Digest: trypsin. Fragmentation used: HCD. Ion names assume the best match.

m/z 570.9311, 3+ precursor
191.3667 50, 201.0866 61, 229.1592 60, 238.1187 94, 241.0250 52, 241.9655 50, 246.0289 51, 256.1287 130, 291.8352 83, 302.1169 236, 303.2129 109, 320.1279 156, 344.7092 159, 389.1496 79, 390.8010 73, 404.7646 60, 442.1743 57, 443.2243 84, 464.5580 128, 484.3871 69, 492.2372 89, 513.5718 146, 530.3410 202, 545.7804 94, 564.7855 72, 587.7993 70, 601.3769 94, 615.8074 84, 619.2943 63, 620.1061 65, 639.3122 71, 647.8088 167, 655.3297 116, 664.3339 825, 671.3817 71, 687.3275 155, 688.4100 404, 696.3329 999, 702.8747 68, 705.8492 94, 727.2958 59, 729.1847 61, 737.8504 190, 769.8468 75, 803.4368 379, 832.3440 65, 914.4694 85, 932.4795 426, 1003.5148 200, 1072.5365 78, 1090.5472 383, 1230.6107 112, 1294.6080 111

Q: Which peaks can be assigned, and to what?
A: 303.21: y2, 530.34: y4, 601.38: y5, 688.41: y6, 344.71: y6^2, 803.44: y7, 932.48: y8, 1003.51: y9, 1090.55: y10, 545.78: y10^2, 619.29: y11^2, 1294.61: y12, 647.81: y12^2, 696.33: y13^2, 464.56: y13^3, 769.85: y14^2, 513.57: y14^3, 320.13: b3, 671.38: y6-NH3, 914.47: y8-H2O, 1072.54: y10-H2O, 1230.61: y12-CH4SO, 615.81: y12-CH4SO^2, 664.33: y13-CH4SO^2, 687.33: y13-H2O^2, 737.85: y14-CH4SO^2, 256.13: b3-CH4SO, 302.12: b3-H2O, 201.09: int. AE, 389.15: int. PGM[Oxidation]S

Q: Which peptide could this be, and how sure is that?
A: TAM[Oxidation]PGM[Oxidation]SAEDSANLKR
Confidence: 99%
Alternatives: none found